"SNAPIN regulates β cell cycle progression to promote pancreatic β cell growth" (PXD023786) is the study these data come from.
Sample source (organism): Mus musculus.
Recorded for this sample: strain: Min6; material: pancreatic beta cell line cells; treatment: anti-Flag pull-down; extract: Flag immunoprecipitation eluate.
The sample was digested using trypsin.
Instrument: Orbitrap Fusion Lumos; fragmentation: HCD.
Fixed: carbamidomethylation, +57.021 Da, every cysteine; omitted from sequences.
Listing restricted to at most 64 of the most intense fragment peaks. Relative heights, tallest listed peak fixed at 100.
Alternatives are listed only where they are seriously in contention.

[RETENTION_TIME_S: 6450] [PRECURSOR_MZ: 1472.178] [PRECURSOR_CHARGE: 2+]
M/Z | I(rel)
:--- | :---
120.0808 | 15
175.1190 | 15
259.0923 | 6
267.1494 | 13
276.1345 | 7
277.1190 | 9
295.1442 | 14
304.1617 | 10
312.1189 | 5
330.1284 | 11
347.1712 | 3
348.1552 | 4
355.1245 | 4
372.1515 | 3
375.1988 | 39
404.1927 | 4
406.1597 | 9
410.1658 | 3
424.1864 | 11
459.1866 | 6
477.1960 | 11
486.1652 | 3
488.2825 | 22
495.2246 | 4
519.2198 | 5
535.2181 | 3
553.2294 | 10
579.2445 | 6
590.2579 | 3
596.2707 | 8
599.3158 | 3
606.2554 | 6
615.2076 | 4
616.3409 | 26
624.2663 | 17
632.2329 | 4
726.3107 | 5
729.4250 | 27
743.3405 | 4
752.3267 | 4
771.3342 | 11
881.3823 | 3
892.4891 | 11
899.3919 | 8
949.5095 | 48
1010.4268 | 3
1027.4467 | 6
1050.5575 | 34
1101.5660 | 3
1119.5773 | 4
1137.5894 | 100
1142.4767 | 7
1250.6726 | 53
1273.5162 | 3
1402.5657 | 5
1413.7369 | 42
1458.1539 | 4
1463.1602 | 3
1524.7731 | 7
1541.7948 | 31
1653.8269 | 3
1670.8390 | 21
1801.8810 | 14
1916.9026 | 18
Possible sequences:
1) FFEEAFQQDMEQYLSTGYLQIAER - 0.99
PTMs: none
Elemental formula: C133H191N31O43S
Monoisotopic mass: 2942.3433 Da
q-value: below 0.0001
Source protein: Dysbindin (Dtnbp1, Q91WZ8)
Species: Mus musculus
Precursor neutral mass: 2942.341 Da
Peak labels:
mz,ion
175.1190,y1 +R
304.1617,y2 +E
375.1988,y3 +A
488.2825,y4 +I
616.3409,y5 +Q
729.4250,y6 +L
892.4891,y7 +Y
949.5095,y8 +G
1050.5575,y9 +T
1137.5894,y10 +S
1250.6726,y11 +L
1413.7369,y12 +Y
1541.7948,y13 +Q
1670.8390,y14 +E
1801.8810,y15 +M
1916.9026,y16 +D
295.1442,b2 +FF
424.1864,b3 +E
553.2294,b4 +E
624.2663,b5 +A
771.3342,b6 +F
899.3919,b7 +Q
1027.4467,b8 +Q
1142.4767,b9 +D
1273.5162,b10 +M
1402.5657,b11 +E
599.3158,y5-NH3
1119.5773,y10-H2O
1524.7731,y13-NH3
535.2181,b4-H2O
606.2554,b5-H2O
881.3823,b7-H2O
1010.4268,b8-NH3
267.1494,a2
596.2707,a5
743.3405,a6
1463.1602,p-H2O^2
259.0923,int. EE
276.1345,int. FQ
277.1190,int. FE
312.1189,int. EEA-H2O
330.1284,int. EEA
347.1712,int. AFQ
348.1552,int. EAF
372.1515,int. QQD
404.1927,int. FQQ
406.1597,int. FEE
477.1960,int. FEEA
519.2198,int. FQQD
120.0808,F immonium